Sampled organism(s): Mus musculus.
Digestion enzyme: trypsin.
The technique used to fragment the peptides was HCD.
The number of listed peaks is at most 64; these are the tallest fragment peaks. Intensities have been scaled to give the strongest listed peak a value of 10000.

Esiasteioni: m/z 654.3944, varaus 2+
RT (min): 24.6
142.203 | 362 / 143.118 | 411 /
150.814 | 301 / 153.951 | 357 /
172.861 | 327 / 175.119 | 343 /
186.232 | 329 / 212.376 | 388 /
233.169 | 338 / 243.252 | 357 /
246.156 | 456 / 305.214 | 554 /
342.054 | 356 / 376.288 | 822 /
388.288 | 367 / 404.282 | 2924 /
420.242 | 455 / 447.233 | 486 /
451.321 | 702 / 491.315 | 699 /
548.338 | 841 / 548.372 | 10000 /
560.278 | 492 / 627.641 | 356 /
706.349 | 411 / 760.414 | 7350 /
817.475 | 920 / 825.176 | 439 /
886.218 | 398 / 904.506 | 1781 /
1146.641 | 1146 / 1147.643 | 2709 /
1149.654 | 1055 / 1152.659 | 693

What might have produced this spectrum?
[TMTpro]-VSGPDPK[TMTpro]
Estimated confidence: 95%

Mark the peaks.
451.321 → y1
548.372 → y2
817.475 → y5
904.506 → y6
404.282 → b1
491.315 → b2
548.338 → b3
760.414 → b5
376.288 → a1
305.214 → cleaved tag

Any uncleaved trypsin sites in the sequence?
It has none.

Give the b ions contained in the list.
b1, b2, b3 and b5.

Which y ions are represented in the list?
y1, y2, y5 and y6.

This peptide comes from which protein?
Ubiquitin-like modifier-activating enzyme 1 (Uba1, Q02053), residues 12 to 18.